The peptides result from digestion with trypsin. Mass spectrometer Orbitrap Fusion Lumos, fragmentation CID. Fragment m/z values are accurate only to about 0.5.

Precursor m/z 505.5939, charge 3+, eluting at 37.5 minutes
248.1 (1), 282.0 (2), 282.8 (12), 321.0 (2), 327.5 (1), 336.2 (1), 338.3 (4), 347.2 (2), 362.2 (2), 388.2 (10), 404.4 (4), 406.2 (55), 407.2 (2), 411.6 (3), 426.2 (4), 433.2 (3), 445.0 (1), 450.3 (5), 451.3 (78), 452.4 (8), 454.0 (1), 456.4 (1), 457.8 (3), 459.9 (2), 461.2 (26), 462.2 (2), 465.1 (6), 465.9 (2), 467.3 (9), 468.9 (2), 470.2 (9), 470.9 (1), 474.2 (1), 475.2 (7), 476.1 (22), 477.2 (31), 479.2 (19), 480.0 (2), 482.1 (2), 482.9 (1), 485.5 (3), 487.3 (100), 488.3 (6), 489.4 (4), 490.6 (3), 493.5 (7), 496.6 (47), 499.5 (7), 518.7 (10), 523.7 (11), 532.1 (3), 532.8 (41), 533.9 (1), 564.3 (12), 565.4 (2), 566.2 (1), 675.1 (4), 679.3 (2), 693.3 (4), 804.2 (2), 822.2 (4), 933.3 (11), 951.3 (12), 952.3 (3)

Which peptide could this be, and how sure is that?
EDRYEEEIK[TMTpro], 0.85; or another sequence or form, 0.15

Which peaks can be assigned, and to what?
282.8 -> b4++ or y2++ | 433.2 -> y1-H2O+ | 451.3 -> y1+ | 452.4 -> y1+ isotope | 467.3 -> b7-H2O++ or y5-H2O++ | 476.1 -> b7++ or y5++ | 523.7 -> b8-H2O++ | 532.8 -> b8++ | 564.3 -> y2+ or b4+ | 822.2 -> b6+ | 933.3 -> b7-H2O+ or y5-H2O+ | 951.3 -> b7+ | 952.3 -> b7+ isotope

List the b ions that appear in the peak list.
b6, b7 and b8.

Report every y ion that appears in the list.
y1.

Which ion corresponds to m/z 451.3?
The signal at m/z 451.3 corresponds to y1+, namely the last residue (K), charge 1+.